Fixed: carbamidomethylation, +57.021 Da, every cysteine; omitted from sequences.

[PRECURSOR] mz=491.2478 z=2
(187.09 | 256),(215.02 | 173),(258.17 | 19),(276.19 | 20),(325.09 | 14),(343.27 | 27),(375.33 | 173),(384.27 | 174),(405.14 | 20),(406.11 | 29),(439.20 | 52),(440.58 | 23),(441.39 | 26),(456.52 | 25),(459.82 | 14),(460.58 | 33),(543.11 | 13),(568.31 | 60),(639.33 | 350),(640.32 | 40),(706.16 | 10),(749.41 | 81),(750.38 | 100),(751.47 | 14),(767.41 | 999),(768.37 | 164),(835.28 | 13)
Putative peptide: TLQAEYEK
Reliability: 0.99
Not ruled out: none
Modified residues: none; Formula: C43H68N10O16; Calculated mass: 980.4815 Da; Error: -0.4 ppm; Explained intensity: 92%; Backbone bonds with an ion: 5 of 7; Protein match: Cytochrome bd ubiquinol oxidase subunit 1 (cydA, P94364); Observed mass: 980.481 Da; Stretches of unproven order: T1-L2, E7-K8
Fragment assignments:
a2 187.09
b2 215.02
y2 276.19
b3 343.27
y6-H2O^2 375.33
y6^2 384.27
y3 439.20
y4 568.31
y5 639.33
y5+i 640.32
y6-H2O 749.41
y6-NH3 750.38
y6-NH3+i 751.47
y6 767.41
y6+i 768.37

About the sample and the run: Sampled organism(s): Bacillus subtilis subsp. subtilis str. 168. The study looks for new ribosome rescue factors in Bacillus subtilis and identifies YlmH as a ribosome-associated quality control factor. Proteomics of anti-FLAG pull-downs (YlmH-FLAG, other tagged proteins and an untagged control) confirmed that YlmH co-purifies with 50S ribosomal subunit proteins. The sample: strain: 168; material: cells; medium: LB; extract: anti-FLAG affinity pull-down, in-gel tryptic digest. Enzymatic digestion was performed using trypsin. Source instrument: Q Exactive Plus. Fragments were measured at unit resolution, so match them within 0.5 m/z.